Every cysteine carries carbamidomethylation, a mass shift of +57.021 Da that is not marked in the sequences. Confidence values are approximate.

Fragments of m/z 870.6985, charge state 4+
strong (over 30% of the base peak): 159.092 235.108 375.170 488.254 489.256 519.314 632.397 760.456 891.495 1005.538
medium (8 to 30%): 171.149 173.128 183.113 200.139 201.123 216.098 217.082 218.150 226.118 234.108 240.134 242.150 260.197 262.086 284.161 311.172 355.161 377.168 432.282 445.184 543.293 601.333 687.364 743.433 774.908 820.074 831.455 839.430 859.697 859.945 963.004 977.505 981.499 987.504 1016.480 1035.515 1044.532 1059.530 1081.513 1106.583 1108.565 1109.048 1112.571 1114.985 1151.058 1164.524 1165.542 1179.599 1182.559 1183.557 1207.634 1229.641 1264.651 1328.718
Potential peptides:
1) DFPQEKYYRDVKIGAIYEGTTNMQLSTIAK (90%)
Modifications: none
Theoretical neutral mass: 3478.7443 Da
Precursor error: +5.9 ppm
Order not shown by the fragments: D1-E18, T27-I28, A29-K30
Annotated peaks: 235.108 -> a2; 632.397 -> y6; 1005.538 -> y9; 519.314 -> y5; 760.456 -> y7; 891.495 -> y8; 218.150 -> y2; 1106.583 -> y10; 1264.651 -> y12; 200.139 -> y2-H2O; 355.161 -> int. PQE; 1035.515 -> b17-NH3^2; 201.123 -> y2-NH3; 1207.634 -> y11; 743.433 -> y7-NH3; 242.150 -> int. IGA; 432.282 -> y4

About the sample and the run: The specimen is from Drosophila melanogaster. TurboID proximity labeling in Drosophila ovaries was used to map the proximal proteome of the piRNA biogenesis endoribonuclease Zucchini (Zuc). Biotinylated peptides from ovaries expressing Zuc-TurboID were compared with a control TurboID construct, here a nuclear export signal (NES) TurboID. Sample details: material: ovary; genotype: transgenic Zucchini-TurboID; treatment: bait: Zucchini-TurboID; extract: streptavidin-enriched biotinylated peptides. Digestion of the proteins employed trypsin. The spectra come from Orbitrap Eclipse, and fragmentation was by HCD.